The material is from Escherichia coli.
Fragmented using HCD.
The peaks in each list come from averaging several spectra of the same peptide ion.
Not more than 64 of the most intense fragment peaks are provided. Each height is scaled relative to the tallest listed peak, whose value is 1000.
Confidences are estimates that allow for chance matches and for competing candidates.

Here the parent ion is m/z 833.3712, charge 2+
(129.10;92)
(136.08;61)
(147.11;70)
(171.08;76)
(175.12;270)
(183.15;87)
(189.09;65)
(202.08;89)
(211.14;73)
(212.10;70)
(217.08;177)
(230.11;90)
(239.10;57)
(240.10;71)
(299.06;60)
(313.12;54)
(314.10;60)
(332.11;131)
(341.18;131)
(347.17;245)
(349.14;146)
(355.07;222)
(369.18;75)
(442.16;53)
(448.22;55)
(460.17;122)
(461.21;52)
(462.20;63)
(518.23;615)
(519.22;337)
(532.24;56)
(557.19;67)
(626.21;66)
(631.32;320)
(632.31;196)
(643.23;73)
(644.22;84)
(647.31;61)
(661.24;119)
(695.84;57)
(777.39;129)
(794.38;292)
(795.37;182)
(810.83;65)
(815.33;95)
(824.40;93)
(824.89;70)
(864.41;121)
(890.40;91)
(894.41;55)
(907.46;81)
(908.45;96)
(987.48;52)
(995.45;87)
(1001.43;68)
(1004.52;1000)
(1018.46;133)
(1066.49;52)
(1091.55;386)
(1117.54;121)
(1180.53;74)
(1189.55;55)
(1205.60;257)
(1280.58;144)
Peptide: TDDQN[+0.9840]SPLYIGNGDR (prob. 98%)
Molecular formula: C68H104N20O29 | Monoisotopic mass: 1664.7278 Da | Explained intensity: 50% | Order taken from the database: T1-D2, G13-D14
Identified fragments:
(129.10;92) n/a
(136.08;61) immonium Y
(147.11;70) n/a
(171.08;76) n/a
(175.12;270) y1
(183.15;87) PL-CO internal
(189.09;65) a2
(202.08;89) n/a
(211.14;73) PL internal
(212.10;70) n/a
(217.08;177) b2
(230.11;90) n/a
(239.10;57) n/a
(240.10;71) n/a
(299.06;60) n/a
(313.12;54) n/a
(314.10;60) b3-H2O
(332.11;131) b3
(341.18;131) n/a
(347.17;245) y3
(349.14;146) n/a
(355.07;222) n/a
(369.18;75) n/a
(442.16;53) b4-H2O
(448.22;55) YIGN internal
(460.17;122) b4
(461.21;52) y4
(462.20;63) n/a
(518.23;615) y5
(519.22;337) n/a
(532.24;56) n/a
(557.19;67) b5-H2O
(626.21;66) n/a
(631.32;320) y6
(632.31;196) n/a
(643.23;73) n/a
(644.22;84) b6-H2O
(647.31;61) n/a
(661.24;119) n/a
(695.84;57) n/a
(777.39;129) n/a
(794.38;292) y7
(795.37;182) n/a
(810.83;65) n/a
(815.33;95) n/a
(824.40;93) n/a
(824.89;70) n/a
(864.41;121) n/a
(890.40;91) n/a
(894.41;55) n/a
(907.46;81) y8
(908.45;96) n/a
(987.48;52) n/a
(995.45;87) n/a
(1001.43;68) n/a
(1004.52;1000) y9
(1018.46;133) n/a
(1066.49;52) n/a
(1091.55;386) y10
(1117.54;121) n/a
(1180.53;74) n/a
(1189.55;55) y11-NH3
(1205.60;257) n/a
(1280.58;144) n/a